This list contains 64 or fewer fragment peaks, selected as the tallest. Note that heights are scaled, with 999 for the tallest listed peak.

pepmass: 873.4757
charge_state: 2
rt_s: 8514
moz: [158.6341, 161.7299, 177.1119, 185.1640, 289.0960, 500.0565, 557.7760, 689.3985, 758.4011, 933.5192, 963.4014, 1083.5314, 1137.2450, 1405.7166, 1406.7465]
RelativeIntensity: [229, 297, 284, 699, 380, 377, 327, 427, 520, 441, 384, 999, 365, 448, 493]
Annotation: 689.3985 y7; 933.5192 y9; 1405.7166 y14; 185.1640 a2; 289.0960 int. C[+57.0215]GA
Likeliest peptide: VIQC[+57.0215]GAALMLALGMIGK
Confidence in the match: 60%
Precursor neutral mass: 1744.937 Da

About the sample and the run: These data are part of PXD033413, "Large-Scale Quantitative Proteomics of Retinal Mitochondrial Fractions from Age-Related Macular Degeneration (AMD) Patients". This one is from Homo sapiens. Experimental condition: material: retinal pigment epithelium, organelle-enriched fraction; clinical group: no AMD (Minnesota Grading System stage 1). The protein sample was treated with trypsin for digestion. Data acquired on Orbitrap Fusion Lumos.